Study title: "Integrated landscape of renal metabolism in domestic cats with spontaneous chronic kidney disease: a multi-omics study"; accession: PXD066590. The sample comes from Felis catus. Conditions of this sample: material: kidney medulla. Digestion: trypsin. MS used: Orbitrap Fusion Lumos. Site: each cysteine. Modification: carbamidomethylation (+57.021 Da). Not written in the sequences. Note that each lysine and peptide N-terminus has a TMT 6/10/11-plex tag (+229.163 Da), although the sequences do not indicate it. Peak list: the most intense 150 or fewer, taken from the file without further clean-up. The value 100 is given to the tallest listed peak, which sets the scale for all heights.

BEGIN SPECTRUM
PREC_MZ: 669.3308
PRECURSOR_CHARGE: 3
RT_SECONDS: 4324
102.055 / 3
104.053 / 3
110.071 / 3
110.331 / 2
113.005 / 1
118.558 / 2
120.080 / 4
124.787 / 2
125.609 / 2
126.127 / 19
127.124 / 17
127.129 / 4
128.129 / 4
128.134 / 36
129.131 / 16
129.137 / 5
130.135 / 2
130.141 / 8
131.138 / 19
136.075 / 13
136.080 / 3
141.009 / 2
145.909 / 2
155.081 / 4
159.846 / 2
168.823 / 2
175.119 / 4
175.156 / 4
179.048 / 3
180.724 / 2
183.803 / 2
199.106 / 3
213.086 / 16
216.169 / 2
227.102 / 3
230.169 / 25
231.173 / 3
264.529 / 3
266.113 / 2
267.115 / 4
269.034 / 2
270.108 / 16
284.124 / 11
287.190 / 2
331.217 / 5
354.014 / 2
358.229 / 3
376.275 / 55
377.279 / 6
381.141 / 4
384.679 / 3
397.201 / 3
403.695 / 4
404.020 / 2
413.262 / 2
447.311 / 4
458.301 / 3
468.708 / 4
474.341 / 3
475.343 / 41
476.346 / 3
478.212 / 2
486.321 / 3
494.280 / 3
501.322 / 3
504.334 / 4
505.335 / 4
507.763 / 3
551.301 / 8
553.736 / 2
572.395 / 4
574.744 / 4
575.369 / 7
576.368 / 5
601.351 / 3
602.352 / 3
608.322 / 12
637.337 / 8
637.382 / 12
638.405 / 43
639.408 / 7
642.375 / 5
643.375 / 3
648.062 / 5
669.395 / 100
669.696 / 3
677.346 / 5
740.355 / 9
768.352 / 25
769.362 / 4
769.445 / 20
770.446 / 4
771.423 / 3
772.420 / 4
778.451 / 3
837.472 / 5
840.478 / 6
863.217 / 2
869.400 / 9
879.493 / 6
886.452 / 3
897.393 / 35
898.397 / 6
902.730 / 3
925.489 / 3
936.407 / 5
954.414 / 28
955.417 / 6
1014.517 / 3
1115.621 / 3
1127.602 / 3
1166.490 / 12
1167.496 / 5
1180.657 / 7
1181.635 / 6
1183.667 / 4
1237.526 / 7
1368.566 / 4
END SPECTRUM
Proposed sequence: TYGGCEGPDAMYVK, 99%
Modified residues: only the fixed ones
Chemical formula: C82[13C]8H138N18[15N]2O27S2
Calculated mass: 2004.9691 Da
Matched intensity: 64%
Backbone bonds with an ion: 12 of 13
Organism: Felis catus
Observed mass: 2004.971 Da
Order taken from the database: P8-D9
Ion assignments:
- y1+, 376.275
- y2+, 475.343
- y3+, 638.405
- y4+, 769.445
- y5+, 840.478
- b1+, 331.217
- b2+, 494.280
- b3+, 551.301
- b4+, 608.322
- b5+, 768.352
- b6+, 897.393
- b7+, 954.414
- b9+, 1166.490
- b10+, 1237.526
- b11+, 1368.566
- b7-H2O+, 936.407
- a5+, 740.355
- a6+, 869.400
- GP internal, 155.081
- PD internal, 213.086
- EGP-H2O internal, 266.113
- GPD internal, 270.108
- EGP internal, 284.124
- imm E, 102.055
- imm M, 104.053
- imm Y, 136.075
- intact tag, 230.169
- tag reporter, 126.127
- tag reporter, 127.124
- tag reporter, 127.129
- tag reporter, 128.129
- tag reporter, 128.134
- tag reporter, 129.131
- tag reporter, 129.137
- tag reporter, 130.135
- tag reporter, 130.141
- tag reporter, 131.138
- intact tag isotope, 231.173
- y1+ isotope, 377.279
- y2+ isotope, 476.346
- y3+ isotope, 639.408
- b5+ isotope, 769.362
- y4+ isotope, 770.446
- b6+ isotope, 898.397
- b7+ isotope, 955.417
- b9+ isotope, 1167.496